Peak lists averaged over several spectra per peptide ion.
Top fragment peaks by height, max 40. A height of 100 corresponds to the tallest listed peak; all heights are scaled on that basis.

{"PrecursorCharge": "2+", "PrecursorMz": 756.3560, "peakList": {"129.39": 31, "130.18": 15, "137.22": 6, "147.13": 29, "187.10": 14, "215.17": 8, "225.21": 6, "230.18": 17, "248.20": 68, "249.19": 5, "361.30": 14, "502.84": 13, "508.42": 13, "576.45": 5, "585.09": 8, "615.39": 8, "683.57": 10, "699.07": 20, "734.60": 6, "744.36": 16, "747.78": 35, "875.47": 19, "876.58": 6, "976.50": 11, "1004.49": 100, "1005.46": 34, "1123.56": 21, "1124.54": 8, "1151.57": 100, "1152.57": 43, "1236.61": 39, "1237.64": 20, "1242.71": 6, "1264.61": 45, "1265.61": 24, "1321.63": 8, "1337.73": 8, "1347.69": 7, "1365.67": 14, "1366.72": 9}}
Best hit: DVERDEMEFITK, probability 0.99
Molecular formula: C64H102N16O24S | Calculated monoisotopic mass: 1510.6974 Da | Intensity explained: 87%
Fragment annotation: 147.13 = y1; 187.10 = a2; 215.17 = b2; 230.18 = y2-H2O; 248.20 = y2; 361.30 = y3; 502.84 = b8 2+; 508.42 = y4; 585.09 = y9 2+; 615.39 = b5; 683.57 = b11 2+; 699.07 = y11 2+; 744.36 = b6; 747.78 = precursor-H2O 2+; 875.47 = b7; 876.58 = b7 isotope; 976.50 = a8; 1004.49 = b8; 1005.46 = b8 isotope; 1123.56 = a9; 1151.57 = b9; 1152.57 = b9 isotope; 1236.61 = a10; 1264.61 = b10; 1265.61 = b10 isotope; 1337.73 = a11; 1347.69 = b11-H2O; 1365.67 = b11; 1366.72 = b11 isotope

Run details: The origin of the sample is Zea mays. Fragmentation by HCD. Low-resolution MS/MS; allow 0.5 m/z on fragment masses.